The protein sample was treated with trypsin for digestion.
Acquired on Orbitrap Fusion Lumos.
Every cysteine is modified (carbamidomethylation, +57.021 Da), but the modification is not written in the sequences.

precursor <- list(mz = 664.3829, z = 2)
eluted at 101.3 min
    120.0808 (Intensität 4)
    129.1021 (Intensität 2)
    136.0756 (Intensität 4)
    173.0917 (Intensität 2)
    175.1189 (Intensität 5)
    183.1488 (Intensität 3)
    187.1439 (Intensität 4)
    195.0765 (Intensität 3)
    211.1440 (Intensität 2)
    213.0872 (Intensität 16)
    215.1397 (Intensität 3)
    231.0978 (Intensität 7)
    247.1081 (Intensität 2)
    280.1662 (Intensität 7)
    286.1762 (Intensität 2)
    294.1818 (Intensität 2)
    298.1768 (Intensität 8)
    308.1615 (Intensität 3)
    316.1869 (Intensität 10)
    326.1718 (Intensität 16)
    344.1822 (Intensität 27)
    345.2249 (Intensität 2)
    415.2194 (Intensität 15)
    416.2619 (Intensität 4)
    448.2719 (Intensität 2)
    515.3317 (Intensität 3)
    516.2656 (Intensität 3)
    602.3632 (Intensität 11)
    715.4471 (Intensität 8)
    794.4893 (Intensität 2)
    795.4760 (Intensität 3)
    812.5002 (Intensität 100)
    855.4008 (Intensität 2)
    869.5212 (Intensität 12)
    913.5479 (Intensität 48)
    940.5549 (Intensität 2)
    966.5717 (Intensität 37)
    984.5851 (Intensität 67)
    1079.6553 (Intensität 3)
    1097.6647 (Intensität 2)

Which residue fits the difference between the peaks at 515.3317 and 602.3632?
They sit 87.0315 apart, and that matches serine (S) (residue mass 87.0320).

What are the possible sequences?
1. [+42.0106]-STIATPLSVAGLR 99%

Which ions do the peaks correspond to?
ion	m/z
y(1)	175.1189
y(3)	345.2249
y(4)	416.2619
y(5)	515.3317
y(6)	602.3632
y(7)	715.4471
y(8)	812.5002
y(9)	913.5479
y(10)	984.5851
y(11)	1097.6647
b(2)	231.0978
b(3)	344.1822
b(4)	415.2194
b(5)	516.2656
y(8)-H2O	794.4893
y(8)-NH3	795.4760
y(9)-H2O^2	448.2719
y(10)-H2O	966.5717
y(11)-H2O	1079.6553
b(2)-H2O	213.0872
b(3)-H2O	326.1718
a(3)	316.1869
int. AT	173.0917
int. PL-CO	183.1488
int. TI-CO	187.1439
int. PL	211.1440
int. TI	215.1397
int. PLS-H2O	280.1662
int. TIA	286.1762
int. PLS	298.1768

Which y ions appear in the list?
y1, y3, y4, y5, y6, y7, y8, y9, y10 and y11.